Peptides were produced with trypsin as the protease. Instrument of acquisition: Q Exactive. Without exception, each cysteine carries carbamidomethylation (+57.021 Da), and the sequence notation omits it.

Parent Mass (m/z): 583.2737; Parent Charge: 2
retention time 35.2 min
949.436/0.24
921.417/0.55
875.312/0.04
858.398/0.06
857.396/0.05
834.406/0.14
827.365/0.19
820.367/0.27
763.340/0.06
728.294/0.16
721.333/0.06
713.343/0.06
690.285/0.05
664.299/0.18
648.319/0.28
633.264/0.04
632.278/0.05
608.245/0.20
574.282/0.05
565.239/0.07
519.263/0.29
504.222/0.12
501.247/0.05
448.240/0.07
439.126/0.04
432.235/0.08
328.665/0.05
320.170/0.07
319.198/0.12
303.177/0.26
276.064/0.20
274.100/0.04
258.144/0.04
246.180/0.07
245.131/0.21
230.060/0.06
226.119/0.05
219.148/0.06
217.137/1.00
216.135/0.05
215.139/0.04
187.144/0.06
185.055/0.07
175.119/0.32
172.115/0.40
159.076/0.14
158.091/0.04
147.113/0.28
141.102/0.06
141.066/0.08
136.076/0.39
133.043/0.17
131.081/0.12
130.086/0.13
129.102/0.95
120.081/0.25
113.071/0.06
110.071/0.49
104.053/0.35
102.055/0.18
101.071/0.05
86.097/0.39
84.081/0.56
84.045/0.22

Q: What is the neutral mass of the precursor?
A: 1164.533 Da, calculated as (m/z − 1.00728) × 2.

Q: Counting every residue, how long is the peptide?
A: 11 residues long.

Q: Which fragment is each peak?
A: 147.113 [y_1 +K]; 319.198 [y_3 +TA]; 448.240 [y_4 +E]; 648.319 [y_6 +AE]; 763.340 [y_7 +D]; 820.367 [y_8 +G]; 921.417 [y_9 +T]; 245.131 [b_2 +ML]; 129.102 [y_1-H2O]; 130.086 [y_1-NH3]; 217.137 [a_2]; 274.100 [int. TGD]; 84.045 [immonium E-H2O]; 84.081 [immonium K-NH3]; 86.097 [immonium L/I]; 102.055 [immonium E]; 104.053 [immonium M]

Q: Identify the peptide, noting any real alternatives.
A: MLTGDAEETAK 99%